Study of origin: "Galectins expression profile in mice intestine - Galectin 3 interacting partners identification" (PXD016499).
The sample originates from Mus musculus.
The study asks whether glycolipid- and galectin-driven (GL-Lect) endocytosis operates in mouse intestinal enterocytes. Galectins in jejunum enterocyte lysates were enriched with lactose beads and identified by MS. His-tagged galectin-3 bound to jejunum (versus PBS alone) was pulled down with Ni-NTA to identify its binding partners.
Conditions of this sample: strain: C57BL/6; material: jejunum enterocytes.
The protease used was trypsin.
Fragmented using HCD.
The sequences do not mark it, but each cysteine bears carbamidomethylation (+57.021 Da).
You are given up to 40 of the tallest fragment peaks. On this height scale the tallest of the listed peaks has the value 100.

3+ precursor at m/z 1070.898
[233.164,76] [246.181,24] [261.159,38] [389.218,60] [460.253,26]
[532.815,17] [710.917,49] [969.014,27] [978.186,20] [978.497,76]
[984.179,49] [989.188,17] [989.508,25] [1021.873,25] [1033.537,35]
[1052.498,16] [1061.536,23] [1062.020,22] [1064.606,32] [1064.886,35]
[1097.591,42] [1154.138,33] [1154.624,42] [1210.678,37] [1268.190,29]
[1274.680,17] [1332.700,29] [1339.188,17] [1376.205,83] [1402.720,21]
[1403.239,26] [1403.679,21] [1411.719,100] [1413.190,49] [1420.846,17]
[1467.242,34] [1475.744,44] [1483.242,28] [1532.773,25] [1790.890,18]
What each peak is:
ion	m/z
a2	233.16
y2	246.18
b2	261.16
b3	389.22
b4	460.25
y9²⁺	532.82
y12²⁺	710.92
y16²⁺	969.01
y25³⁺	984.18
y26³⁺	1021.87
y17²⁺	1033.54
y9	1064.61
prec-H2O³⁺	1064.89
y18²⁺	1097.59
y19²⁺	1154.14
y20²⁺	1210.68
y21²⁺	1268.19
b11	1274.68
y22²⁺	1332.70
b22-NH3²⁺	1339.19
y23²⁺	1376.21
y24-H2O²⁺	1402.72
y24-NH3²⁺	1403.24
b12	1411.72
y12	1420.85
y25-NH3²⁺	1467.24
y25²⁺	1475.74
b25²⁺	1483.24
b26²⁺	1532.77
b15	1790.89
Potential peptides:
#1 FLQASEDLLKEHYTDLKDRPFFTGLVK (near certain, 99%)
Mods: none
Chemical formula: C149H228N36O43
Theoretical neutral mass: 3209.6761 Da
Cleavages seen: 16 of 26
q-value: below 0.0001
Measured neutral mass: 3209.672 Da
Order not shown by the fragments: Y13-D15, L16-D18, R19-L25